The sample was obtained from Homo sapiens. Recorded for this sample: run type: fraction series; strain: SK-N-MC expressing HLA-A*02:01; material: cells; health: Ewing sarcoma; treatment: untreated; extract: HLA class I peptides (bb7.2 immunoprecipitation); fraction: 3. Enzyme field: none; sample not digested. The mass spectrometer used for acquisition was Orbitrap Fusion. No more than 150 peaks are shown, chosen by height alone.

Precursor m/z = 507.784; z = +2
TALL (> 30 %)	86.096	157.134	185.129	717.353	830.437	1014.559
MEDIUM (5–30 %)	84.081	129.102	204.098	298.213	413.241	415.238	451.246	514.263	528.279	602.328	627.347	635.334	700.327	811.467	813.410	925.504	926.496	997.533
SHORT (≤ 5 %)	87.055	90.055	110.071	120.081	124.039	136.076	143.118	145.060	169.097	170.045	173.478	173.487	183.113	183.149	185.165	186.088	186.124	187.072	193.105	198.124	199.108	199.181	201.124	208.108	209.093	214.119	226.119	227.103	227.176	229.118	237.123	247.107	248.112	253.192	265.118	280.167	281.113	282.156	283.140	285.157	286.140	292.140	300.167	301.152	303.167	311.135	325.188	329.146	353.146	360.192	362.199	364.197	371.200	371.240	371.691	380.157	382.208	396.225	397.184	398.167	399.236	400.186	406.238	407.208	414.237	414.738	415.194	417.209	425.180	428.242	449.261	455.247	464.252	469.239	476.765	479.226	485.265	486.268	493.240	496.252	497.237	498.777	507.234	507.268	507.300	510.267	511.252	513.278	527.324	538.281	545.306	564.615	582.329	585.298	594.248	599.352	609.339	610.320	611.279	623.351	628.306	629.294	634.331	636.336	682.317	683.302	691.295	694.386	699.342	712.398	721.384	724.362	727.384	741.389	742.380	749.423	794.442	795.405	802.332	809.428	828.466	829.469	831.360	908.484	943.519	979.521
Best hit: ALLDGKNVNA [firm, 99%]
Chemical formula: C43H75N13O15 | From protein: Non-selective voltage-gated ion channel VDAC1 (VDAC1, P21796) | Protein positions: 261-270 | Observed mass: 1013.553 Da
Fragment assignments: 84.08 is immonium K-NH3, 86.10 is immonium L/I, 87.06 is immonium N, 90.06 is y1, 157.13 is a2, 185.13 is b2, 186.09 is y2-H2O, 186.12 is GK internal, 187.07 is y2-NH3, 199.18 is LL-CO internal, 201.12 is LD-CO internal, 204.10 is y2, 214.12 is NV internal, 227.18 is LL internal, 229.12 is LD internal, 285.16 is y3-H2O, 286.14 is y3-NH3, 298.21 is b3, 300.17 is GKN internal, 301.15 is DGK internal, 303.17 is y3, 399.24 is GKNV internal, 400.19 is y4-NH3, 406.24 is b8++, 407.21 is y8-NH3++, 413.24 is b4, 414.24 is LDGK internal, 415.19 is DGKN internal, 417.21 is y4, 498.78 is parent-H2O++, 528.28 is y5-NH3, 545.31 is y5, 585.30 is y6-NH3, 602.33 is y6, 694.39 is b7-H2O, 699.34 is y7-H2O, 700.33 is y7-NH3, 712.40 is b7, 717.35 is y7, 794.44 is b8-NH3, 811.47 is b8, 813.41 is y8-NH3, 830.44 is y8, 908.48 is b9-NH3, 925.50 is b9, 926.50 is y9-NH3, 943.52 is y9, 1014.56 is parent